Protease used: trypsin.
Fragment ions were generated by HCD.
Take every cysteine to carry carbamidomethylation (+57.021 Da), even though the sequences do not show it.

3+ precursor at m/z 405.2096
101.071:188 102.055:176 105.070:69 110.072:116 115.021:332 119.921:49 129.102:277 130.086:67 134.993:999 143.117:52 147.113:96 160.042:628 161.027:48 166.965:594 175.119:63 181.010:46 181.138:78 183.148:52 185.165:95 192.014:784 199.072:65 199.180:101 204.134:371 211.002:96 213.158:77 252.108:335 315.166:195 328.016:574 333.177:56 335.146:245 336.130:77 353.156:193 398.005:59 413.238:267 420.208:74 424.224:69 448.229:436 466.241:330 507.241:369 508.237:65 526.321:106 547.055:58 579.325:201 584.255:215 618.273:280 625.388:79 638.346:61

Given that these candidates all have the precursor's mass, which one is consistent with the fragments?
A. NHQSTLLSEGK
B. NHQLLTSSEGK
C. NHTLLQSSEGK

NHTLLQSSEGK, candidate C.

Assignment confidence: firm, 99%
Assignments: Imm-Q = 101.07, Imm-E = 102.06, Imm-H = 110.07, y1-H2O = 129.10, y1-NH3 = 130.09, y1 = 147.11, y2 = 204.13, b2 = 252.11, y3-H2O = 315.17, y3 = 333.18, b3-H2O = 335.15, b3-NH3 = 336.13, b3 = 353.16, y4 = 420.21, b4-H2O = 448.23, b4 = 466.24, y5 = 507.24, b5 = 579.33, y6-NH3 = 618.27